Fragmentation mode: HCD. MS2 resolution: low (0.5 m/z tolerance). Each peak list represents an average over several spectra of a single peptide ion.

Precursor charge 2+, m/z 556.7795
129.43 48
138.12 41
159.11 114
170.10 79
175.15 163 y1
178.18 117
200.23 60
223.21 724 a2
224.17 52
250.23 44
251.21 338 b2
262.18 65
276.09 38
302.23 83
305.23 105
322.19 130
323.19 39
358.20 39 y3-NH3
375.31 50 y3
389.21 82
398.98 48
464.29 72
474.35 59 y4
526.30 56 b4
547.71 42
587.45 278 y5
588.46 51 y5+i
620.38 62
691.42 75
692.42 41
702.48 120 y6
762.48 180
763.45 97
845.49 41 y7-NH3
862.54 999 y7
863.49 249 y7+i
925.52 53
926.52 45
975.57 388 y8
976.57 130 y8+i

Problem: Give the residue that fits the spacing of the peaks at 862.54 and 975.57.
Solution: Gap: 113.03 | Match: leucine or isoleucine (L/I) | Residue mass: 113.08

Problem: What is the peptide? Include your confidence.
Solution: HIC(cam)DLVAER 0.99